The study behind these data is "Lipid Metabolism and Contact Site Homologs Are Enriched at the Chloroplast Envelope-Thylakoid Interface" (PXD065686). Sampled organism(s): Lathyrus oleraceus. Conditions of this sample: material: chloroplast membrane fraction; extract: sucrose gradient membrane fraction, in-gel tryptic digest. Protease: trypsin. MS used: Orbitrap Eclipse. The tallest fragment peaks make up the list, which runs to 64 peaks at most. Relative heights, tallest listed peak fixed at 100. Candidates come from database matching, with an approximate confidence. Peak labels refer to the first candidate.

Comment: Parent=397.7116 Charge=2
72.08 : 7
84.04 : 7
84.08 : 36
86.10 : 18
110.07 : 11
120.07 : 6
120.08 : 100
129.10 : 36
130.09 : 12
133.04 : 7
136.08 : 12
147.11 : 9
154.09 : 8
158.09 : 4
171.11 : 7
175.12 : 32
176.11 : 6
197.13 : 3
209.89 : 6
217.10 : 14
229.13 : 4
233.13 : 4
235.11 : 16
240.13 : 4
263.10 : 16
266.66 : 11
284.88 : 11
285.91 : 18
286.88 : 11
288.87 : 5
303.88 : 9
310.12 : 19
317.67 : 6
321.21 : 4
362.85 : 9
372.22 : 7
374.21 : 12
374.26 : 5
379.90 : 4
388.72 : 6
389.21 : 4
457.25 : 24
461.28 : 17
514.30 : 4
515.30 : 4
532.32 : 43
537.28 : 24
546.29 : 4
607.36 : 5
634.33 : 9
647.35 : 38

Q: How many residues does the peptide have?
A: A total of 7 residues.

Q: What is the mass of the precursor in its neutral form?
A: That works out to 793.409 Da: (m/z − 1.00728) × 2.

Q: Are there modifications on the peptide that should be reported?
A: Negative.

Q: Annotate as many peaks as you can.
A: 175.12 y1 | 461.28 y4 | 532.32 y5 | 266.66 y5^2+ | 647.35 y6 | 263.10 b2 | 158.09 y1-NH3 | 514.30 y5-H2O | 515.30 y5-NH3 | 235.11 a2 | 84.08 Imm-K-NH3 | 120.08 Imm-F

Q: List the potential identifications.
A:
1) FDASAKR (confidence 90%)

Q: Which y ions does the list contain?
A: y1, y4, y5 and y6.